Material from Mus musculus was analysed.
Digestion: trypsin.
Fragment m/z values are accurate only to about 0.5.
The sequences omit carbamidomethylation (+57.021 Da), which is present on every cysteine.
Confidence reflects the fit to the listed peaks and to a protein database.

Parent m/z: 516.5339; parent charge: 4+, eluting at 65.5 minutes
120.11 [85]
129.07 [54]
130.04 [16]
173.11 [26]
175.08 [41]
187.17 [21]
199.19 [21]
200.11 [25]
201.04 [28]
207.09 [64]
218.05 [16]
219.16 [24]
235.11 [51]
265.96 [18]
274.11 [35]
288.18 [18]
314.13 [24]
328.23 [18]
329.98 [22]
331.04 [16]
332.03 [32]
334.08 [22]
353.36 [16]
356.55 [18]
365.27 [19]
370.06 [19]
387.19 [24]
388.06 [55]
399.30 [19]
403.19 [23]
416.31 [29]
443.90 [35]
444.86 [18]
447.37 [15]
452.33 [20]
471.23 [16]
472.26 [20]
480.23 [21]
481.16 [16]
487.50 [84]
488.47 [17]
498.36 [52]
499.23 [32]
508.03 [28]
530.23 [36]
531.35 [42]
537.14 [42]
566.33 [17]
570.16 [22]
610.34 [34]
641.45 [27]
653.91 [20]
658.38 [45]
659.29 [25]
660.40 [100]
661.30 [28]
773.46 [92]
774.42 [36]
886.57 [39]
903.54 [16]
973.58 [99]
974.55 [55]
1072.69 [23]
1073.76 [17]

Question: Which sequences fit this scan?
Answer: AKQSDQVSFVSLIEDLKR
Probability: 99%
Other contenders: nothing close

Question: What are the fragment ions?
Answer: 175.08 is y1, 416.31 is y3, 531.35 is y4, 660.40 is y5, 773.46 is y6, 886.57 is y7, 443.90 is y7²⁺, 973.58 is y8, 1072.69 is y9, 537.14 is y9²⁺, 610.34 is y10²⁺, 653.91 is y11²⁺, 200.11 is b2, 328.23 is b3, 530.23 is b5, 658.38 is b6, 399.30 is y3-NH3, 387.19 is y6²⁺ or a4, 487.50 is y8²⁺ or b9-H2O²⁺, 120.11 is immonium F, 659.29 is b6 isotope, 661.30 is y5 isotope, 774.42 is y6 isotope, 974.55 is y8 isotope, 1073.76 is y9 isotope

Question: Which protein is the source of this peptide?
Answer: Kinectin (Ktn1, Q61595), residues 787 to 804.

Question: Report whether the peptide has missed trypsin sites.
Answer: Yes; the enzyme missed 2, after K2 and K17.

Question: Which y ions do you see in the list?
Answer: y1, y3, y4, y5, y6, y7, y8, y9, y10 and y11.